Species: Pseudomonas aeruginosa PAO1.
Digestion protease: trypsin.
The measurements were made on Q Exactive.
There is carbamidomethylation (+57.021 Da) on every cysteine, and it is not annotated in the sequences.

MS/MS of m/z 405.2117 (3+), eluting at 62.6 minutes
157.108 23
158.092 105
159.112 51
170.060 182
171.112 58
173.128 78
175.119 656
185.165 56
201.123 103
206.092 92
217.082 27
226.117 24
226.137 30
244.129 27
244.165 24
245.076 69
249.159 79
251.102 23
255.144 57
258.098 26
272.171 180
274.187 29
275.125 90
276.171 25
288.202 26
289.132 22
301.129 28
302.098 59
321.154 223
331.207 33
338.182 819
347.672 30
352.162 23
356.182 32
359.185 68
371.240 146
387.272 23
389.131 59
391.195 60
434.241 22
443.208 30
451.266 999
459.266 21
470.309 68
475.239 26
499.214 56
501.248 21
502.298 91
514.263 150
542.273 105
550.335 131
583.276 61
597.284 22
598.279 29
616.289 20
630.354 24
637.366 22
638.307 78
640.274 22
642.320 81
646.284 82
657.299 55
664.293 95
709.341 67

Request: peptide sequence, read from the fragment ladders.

For precursor m/z 405.2117 and charge 3+: neutral mass 1212.613 Da.

Stepping through the y ions from the C-terminus, beginning from water plus a proton (19.018):
y1 175.119: +156.101 = R
y2 338.182: +163.063 = Y
y3 451.266: +113.084 = L/I
y4 550.335: +99.069 = V
y5 637.366: +87.031 = S
Taking the last y ion from MH+ leaves 576.25 = residues left unassigned

Take a proton (1.007) as the start and read the b series from the N-terminus:
b2 276.171: +275.164 = a gap, perhaps F + K
b3 391.195: +115.024 = D
b? 664.293: +273.098 = a gap, perhaps C(+57.02) + L/I, or S + W

Between the cleavages of b 391.195 and y 637.366, by the precursor mass: 186.07 = a gap, perhaps W, or A + D, or E + G

What the steps support is <275.164>D<186.07>SVLYR; they leave the rest open. Mass does not tell L from I, so L stands for either.

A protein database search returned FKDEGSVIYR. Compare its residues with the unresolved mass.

FK accounts for the 275.164 gap (calc. 275.163).
EG accounts for the 186.07 gap (calc. 186.064).
The whole peptide comes to 1212.614 Da, against 1212.613 measured.

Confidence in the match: very strong, 99%
Fragment ions: 157.108 y1-18 | 158.092 y1-17 | 175.119 y1 | 217.082 int(DE-28) | 226.137 y3^2 | 244.129 int(KD) | 245.076 int(DE) | 276.171 b2 | 289.132 b5^2 | 302.098 int(DEG) | 321.154 y2-17 | 338.182 y2 | 389.131 int(DEGS) | 391.195 b3 | 434.241 y3-17 | 451.266 y3 | 550.335 y4 | 637.366 y5 | 646.284 b6-18 | 664.293 b6